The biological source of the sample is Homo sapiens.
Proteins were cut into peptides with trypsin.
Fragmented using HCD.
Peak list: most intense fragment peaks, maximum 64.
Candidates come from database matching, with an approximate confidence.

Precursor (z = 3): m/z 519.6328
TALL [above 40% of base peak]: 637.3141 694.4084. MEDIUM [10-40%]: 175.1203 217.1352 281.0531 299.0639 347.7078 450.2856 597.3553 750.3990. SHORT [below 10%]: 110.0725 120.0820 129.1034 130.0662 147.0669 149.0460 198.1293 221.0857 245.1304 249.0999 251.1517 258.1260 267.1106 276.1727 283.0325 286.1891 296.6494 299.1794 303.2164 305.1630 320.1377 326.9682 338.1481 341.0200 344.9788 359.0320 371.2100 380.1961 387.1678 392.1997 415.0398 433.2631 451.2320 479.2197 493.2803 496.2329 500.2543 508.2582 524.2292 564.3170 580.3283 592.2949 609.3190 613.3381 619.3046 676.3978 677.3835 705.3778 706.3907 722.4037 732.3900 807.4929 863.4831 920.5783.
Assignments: y_1 175.1203; y_2 303.2164; y_3 450.2856; y_4 597.3553; y_4^2 299.1794; y_5 694.4084; y_5^2 347.7078; y_6 807.4929; y_7 920.5783; b_2 267.1106; b_3 338.1481; b_4 524.2292; b_5 637.3141; b_6 750.3990; b_7 863.4831; y_2-17 286.1891; y_3-17 433.2631; y_3-17^2 217.1352; y_4-17 580.3283; y_5-17 677.3835; b_2-18 249.0999; b_3-18 320.1377; b_5-18 619.3046; b_6-18 732.3900; a_4 496.2329; a_5 609.3190; a_6 722.4037; int PF 245.1304; int AW 258.1260; int FK 276.1727; int AWL 371.2100; int EAW 387.1678; int PFF 392.1997; int EAWL 500.2543; immonium H 110.0725; immonium F 120.0820
Call: HEAWLLLPFFKR
Probability correct: 0.99
Also possible: none
Elemental formula: C78H113N19O15
Theoretical neutral mass: 1555.8664 Da
Intensity explained: 74%
Cleavages seen: 10 of 11
Species: Homo sapiens
Order taken from the database: H1-E2